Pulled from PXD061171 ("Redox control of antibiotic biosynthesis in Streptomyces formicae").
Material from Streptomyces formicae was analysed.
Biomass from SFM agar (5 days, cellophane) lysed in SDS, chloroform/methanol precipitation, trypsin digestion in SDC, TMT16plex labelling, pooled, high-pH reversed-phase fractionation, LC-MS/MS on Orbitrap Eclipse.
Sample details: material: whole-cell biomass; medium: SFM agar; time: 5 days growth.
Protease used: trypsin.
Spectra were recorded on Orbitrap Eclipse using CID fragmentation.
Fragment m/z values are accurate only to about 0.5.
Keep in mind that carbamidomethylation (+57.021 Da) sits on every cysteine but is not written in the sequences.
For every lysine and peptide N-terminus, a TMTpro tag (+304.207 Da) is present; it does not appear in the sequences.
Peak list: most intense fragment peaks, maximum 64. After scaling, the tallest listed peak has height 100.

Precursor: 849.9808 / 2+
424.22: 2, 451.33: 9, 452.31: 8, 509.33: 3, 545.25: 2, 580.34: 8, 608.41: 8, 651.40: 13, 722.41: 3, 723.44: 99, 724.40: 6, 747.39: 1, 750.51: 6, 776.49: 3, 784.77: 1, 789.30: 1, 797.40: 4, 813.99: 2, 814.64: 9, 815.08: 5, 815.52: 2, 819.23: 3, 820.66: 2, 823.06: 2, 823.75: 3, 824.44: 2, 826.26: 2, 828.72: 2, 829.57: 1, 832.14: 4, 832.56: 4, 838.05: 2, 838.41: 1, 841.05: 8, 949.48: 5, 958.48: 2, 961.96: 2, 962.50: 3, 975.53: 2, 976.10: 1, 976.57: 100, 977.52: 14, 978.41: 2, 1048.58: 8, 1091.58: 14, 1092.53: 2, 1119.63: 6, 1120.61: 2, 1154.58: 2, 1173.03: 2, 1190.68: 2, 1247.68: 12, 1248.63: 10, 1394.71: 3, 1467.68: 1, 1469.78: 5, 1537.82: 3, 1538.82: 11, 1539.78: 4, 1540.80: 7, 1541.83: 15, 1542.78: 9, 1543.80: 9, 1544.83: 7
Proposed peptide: FGVDPEVAEK - 99%
Calculated mass: 1697.9485 Da
Precursor mass error: -0.9 ppm
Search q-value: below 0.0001
Taxon: Streptomyces formicae
Observed mass: 1697.947 Da
Order not fixed by the main ion series: P5-E6
Fragment ions:
424.22: 2 <a1>, 451.33: 9 <y1>, 452.31: 8 <b1>, 509.33: 3 <b2>, 545.25: 2 <?>, 580.34: 8 <?>, 608.41: 8 <b3>, 651.40: 13 <y3>, 722.41: 3 <?>, 723.44: 99 <b4>, 724.40: 6 <b4 iso1>, 747.39: 1 <?>, 750.51: 6 <y4>, 776.49: 3 <?>, 784.77: 1 <?>, 789.30: 1 <?>, 797.40: 4 <?>, 813.99: 2 <?>, 814.64: 9 <?>, 815.08: 5 <?>, 815.52: 2 <?>, 819.23: 3 <?>, 820.66: 2 <?>, 823.06: 2 <?>, 823.75: 3 <?>, 824.44: 2 <?>, 826.26: 2 <?>, 828.72: 2 <?>, 829.57: 1 <?>, 832.14: 4 <?>, 832.56: 4 <?>, 838.05: 2 <?>, 838.41: 1 <?>, 841.05: 8 <prec-H2O++>, 949.48: 5 <b6>, 958.48: 2 <?>, 961.96: 2 <?>, 962.50: 3 <?>, 975.53: 2 <?>, 976.10: 1 <?>, 976.57: 100 <y6>, 977.52: 14 <y6 iso1>, 978.41: 2 <?>, 1048.58: 8 <b7>, 1091.58: 14 <y7>, 1092.53: 2 <y7 iso1>, 1119.63: 6 <b8>, 1120.61: 2 <b8 iso1>, 1154.58: 2 <?>, 1173.03: 2 <?>, 1190.68: 2 <y8>, 1247.68: 12 <y9>, 1248.63: 10 <?>, 1394.71: 3 <?>, 1467.68: 1 <?>, 1469.78: 5 <?>, 1537.82: 3 <?>, 1538.82: 11 <?>, 1539.78: 4 <?>, 1540.80: 7 <?>, 1541.83: 15 <?>, 1542.78: 9 <?>, 1543.80: 9 <?>, 1544.83: 7 <?>